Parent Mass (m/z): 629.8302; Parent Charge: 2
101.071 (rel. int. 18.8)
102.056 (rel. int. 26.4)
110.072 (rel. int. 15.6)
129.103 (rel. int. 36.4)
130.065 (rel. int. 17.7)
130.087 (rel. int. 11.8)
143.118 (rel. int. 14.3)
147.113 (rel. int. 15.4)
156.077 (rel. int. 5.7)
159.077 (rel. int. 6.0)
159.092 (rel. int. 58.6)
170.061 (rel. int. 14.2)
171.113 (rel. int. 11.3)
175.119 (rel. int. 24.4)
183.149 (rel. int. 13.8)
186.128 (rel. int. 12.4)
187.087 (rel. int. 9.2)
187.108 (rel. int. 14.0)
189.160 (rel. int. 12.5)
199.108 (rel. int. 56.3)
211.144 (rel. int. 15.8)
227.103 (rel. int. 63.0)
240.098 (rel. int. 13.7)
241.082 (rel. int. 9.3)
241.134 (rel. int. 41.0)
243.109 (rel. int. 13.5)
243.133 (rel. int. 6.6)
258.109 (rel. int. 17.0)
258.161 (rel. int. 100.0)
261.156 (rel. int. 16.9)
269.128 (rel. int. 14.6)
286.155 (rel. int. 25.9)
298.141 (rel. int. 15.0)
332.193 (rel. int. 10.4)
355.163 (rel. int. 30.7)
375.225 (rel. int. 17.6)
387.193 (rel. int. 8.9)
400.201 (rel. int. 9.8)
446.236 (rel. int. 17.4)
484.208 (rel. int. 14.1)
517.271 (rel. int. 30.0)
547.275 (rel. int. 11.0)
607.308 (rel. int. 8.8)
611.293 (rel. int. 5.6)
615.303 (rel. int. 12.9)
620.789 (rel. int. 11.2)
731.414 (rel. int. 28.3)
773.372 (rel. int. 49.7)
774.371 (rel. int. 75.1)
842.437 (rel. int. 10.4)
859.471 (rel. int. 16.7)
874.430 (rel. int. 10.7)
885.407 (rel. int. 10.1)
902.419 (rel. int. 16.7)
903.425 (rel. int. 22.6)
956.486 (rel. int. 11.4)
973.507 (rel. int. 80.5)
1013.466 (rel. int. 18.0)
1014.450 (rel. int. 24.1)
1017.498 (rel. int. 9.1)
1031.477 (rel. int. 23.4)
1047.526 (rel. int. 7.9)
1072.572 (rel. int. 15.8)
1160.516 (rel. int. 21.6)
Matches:
1. WVNQTLANANK | very strong
PTMs: none; Molecular formula: C55H87N17O17; Neutral mass: 1257.646 Da; Stretches of unproven order: T5-L6
Annotation:
- a_2, 258.161
- y_9, 973.507
- immonium W, 159.092
- y_1-H2O, 129.103
- y_5, 517.271
- y_7, 731.414
- b_2, 286.155
- immonium Q, 101.071
- y_4, 446.236
- y_2, 261.156
- y_8, 859.471
- y_10, 1072.572
- y_1, 147.113
- y_1-NH3, 130.087
- y_9-NH3, 956.486
- y_8-NH3, 842.437
- y_3, 332.193
- b_3, 400.201
- b_5-H2O, 611.293

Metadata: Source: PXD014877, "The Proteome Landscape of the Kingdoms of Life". The sample: organism: Gallus gallus; fraction: high-pH fraction 7. Proteolysis was carried out with trypsin. Instrument and fragmentation method: Q Exactive, HCD.